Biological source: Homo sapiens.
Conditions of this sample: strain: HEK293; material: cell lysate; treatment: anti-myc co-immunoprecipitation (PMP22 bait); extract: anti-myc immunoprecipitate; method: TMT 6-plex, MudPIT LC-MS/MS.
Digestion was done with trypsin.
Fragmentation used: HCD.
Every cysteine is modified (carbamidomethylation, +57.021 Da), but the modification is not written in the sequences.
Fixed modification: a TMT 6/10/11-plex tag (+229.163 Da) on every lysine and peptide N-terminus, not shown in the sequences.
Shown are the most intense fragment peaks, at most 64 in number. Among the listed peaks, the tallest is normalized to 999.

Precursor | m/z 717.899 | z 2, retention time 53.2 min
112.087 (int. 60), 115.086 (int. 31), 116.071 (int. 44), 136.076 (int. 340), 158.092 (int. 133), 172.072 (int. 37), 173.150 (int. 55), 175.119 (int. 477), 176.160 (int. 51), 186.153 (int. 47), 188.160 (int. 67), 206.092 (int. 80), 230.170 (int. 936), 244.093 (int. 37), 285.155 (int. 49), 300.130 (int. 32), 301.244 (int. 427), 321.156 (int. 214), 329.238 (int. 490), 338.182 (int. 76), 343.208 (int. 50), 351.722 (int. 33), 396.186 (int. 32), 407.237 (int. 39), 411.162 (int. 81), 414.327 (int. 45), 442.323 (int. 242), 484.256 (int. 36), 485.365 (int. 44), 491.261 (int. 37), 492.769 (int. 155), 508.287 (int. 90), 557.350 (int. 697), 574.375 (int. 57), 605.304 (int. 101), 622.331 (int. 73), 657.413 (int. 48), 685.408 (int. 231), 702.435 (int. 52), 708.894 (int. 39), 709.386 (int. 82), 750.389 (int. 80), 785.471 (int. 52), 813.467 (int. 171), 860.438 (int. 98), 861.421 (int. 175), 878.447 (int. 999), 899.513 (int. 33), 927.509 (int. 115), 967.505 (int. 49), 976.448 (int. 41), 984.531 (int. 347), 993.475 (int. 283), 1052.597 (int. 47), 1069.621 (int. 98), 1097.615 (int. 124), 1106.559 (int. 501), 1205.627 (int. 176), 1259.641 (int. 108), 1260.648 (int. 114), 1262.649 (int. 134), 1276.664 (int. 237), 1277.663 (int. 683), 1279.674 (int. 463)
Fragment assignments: 112.087 is immonium R-NH3, 136.076 is immonium Y, 158.092 is y1-NH3, 172.072 is int NG, 175.119 is y1, 230.170 is tag ion, 244.093 is int DQ, 285.155 is int NGL, 300.130 is int QNG, 301.244 is a1, 321.156 is y2-NH3, 329.238 is b1, 338.182 is y2, 414.327 is a2, 442.323 is b2, 491.261 is y4-NH3, 508.287 is y4, 557.350 is b3, 605.304 is y5-NH3, 622.331 is y5, 657.413 is a4, 685.408 is b4, 708.894 is precursor-H2O++, 709.386 is precursor-NH3++, 750.389 is y6, 785.471 is a5, 813.467 is b5, 861.421 is y7-NH3, 878.447 is y7, 899.513 is a6, 927.509 is b6, 967.505 is b7-NH3, 976.448 is y8-NH3, 984.531 is b7, 993.475 is y8, 1069.621 is a8, 1097.615 is b8, 1106.559 is y9
Leading candidate: VIDQQNGLYR
Est. probability: 0.99
PTMs: only the fixed ones | Elemental formula: C60[13C]4H104N17[15N]O19 | Calculated monoisotopic mass: 1433.7830 Da | Explained intensity: 73% | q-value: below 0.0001 | Source protein: Replication protein A 70 kDa DNA-binding subunit (RPA1, P27694) | Residues: 490-499 | Protein's organism: Homo sapiens | Observed mass: 1433.783 Da